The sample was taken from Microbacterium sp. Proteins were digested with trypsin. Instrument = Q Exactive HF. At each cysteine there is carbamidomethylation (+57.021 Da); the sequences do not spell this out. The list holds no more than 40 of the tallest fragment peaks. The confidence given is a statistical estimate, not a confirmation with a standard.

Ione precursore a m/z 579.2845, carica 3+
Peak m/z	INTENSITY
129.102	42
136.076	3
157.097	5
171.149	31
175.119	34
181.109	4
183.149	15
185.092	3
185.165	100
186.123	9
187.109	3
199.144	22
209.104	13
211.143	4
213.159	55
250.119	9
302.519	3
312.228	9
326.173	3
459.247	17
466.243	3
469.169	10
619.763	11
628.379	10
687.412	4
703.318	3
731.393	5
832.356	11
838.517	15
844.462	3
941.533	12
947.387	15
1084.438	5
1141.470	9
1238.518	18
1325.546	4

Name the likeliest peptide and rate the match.
1. IVVVSPGHDEEDFHR: secure

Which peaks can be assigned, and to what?
185.165,a(2)
213.159,b(2)
175.119,y(1)
171.149,internal VV-CO
199.144,internal VV
1238.518,y(10)
459.247,y(3)
947.387,y(7)
832.356,y(6)
619.763,y(10)²⁺
1141.470,y(9)
312.228,b(3)
157.097,internal SP-CO
1084.438,y(8)
1325.546,y(11)
185.092,internal SP
703.318,y(5)
187.109,internal VS

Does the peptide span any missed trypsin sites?
Zero missed sites.

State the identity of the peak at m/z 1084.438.
The peak at m/z 1084.438 belongs to y(8), i.e. the last 8 residues (HDEEDFHR), charge 1+.